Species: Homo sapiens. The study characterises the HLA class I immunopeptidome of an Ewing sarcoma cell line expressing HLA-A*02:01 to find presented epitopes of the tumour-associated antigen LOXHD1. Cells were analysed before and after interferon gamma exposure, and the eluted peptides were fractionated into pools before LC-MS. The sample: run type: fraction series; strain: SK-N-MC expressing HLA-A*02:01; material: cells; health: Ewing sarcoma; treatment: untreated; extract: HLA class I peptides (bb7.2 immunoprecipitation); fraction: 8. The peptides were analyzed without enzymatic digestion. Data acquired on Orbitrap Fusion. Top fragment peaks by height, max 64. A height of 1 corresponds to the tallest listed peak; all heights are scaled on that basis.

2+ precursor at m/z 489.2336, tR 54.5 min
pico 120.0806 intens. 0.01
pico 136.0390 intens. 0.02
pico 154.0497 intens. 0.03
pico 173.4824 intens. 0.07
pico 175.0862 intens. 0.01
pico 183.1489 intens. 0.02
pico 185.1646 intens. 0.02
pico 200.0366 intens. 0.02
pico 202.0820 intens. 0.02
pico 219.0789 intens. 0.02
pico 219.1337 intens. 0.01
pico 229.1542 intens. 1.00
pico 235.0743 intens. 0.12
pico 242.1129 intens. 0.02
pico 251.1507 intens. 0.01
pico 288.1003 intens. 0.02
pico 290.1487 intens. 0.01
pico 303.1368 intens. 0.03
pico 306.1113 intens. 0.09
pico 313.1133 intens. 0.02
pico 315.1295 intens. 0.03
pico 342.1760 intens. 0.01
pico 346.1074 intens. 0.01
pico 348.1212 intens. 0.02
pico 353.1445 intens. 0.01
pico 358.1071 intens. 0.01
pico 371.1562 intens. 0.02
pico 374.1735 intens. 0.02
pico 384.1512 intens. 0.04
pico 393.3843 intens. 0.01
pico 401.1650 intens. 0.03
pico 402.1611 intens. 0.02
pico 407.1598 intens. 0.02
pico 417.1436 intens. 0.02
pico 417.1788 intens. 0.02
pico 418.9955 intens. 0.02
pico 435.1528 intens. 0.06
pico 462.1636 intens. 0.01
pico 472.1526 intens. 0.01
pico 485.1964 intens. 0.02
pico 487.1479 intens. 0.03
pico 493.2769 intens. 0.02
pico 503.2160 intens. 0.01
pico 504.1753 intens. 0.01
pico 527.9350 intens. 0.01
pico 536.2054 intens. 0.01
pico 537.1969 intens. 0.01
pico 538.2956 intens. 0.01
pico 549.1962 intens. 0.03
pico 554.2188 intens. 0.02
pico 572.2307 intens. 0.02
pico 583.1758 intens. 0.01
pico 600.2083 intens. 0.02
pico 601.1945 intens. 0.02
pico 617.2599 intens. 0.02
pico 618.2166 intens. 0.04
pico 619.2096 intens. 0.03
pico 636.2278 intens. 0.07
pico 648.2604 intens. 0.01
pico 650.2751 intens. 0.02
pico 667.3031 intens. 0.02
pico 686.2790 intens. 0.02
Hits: {"SM(+15.99)AENSIPL": "confident"}
Modifications: oxidation on M2 | Formula: C40H68N10O16S | Monoisotopic mass: 976.4535 Da | Precursor mass error: -0.9 ppm | Backbone bonds with an ion: 6 of 8 | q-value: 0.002 | Protein: Forkhead box protein P1 (FOXP1, Q9H334) | Protein positions: 576-584 | Precursor neutral mass: 976.453 Da
Ions assigned:
* 202.0820 = internal NS
* 219.0789 = internal M(+15.99)A
* 229.1542 = y2+
* 235.0743 = b2+
* 242.1129 = b3-CH4SO+
* 288.1003 = b3-H2O+
* 306.1113 = b3+
* 315.1295 = internal AEN
* 348.1212 = internal M(+15.99)AE
* 371.1562 = b4-CH4SO+
* 402.1611 = internal AENS
* 407.1598 = a4+
* 417.1436 = b4-H2O+
* 435.1528 = b4+
* 462.1636 = internal M(+15.99)AEN
* 485.1964 = b5-CH4SO+
* 549.1962 = b5+
* 572.2307 = b6-CH4SO+
* 618.2166 = b6-H2O+
* 636.2278 = b6+